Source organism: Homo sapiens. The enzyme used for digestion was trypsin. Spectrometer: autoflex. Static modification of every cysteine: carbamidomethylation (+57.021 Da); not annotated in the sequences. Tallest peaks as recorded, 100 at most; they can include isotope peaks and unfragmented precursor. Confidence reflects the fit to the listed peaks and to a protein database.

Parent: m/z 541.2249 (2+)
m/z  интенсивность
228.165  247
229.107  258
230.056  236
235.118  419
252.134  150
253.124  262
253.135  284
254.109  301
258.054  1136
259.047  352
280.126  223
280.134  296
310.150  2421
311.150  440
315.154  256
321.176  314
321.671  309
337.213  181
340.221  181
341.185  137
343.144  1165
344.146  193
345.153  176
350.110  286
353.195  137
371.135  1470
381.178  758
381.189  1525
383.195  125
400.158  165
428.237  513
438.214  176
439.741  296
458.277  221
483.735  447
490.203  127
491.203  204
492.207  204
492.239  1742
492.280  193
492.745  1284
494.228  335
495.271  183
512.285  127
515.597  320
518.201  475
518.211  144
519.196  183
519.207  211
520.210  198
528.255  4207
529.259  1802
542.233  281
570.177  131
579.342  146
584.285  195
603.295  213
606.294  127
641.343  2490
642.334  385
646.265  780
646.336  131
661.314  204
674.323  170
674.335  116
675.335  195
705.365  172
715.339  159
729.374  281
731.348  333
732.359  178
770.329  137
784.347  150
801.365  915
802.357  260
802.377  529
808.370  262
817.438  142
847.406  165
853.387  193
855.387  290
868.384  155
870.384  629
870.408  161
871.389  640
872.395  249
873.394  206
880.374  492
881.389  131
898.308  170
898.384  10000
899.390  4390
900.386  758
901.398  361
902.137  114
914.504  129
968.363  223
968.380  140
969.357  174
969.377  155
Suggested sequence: LS[Phospho]CLFAGPH
Confidence: almost certain
Mods: phosphorylation on S2 | Molecular formula: C45H69N12O15PS | Calculated monoisotopic mass: 1080.4464 Da | Precursor mass error: -10.3 ppm | Explained intensity: 38% | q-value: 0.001 | Termini: one end was not made by the enzyme
Explained peaks:
235.118	y2-H2O
253.135	y2
310.150	y3
311.150	y3 isotope
321.176	y6^2
343.144	b3-H3PO4
344.146	b3-H3PO4 isotope
381.189	y4
492.239	precursor-H3PO4^2
492.745	precursor-H3PO4^2 isotope
528.255	y5
529.259	y5 isotope
603.295	b5-H3PO4
641.343	y6
674.335	b6-H3PO4
731.348	b7-H3PO4
801.365	y7
870.384	y8-H3PO4
871.389	y8-H3PO4 isotope
872.395	y8-H3PO4 2nd isotope
873.394	y8-H3PO4 3rd isotope
968.363	y8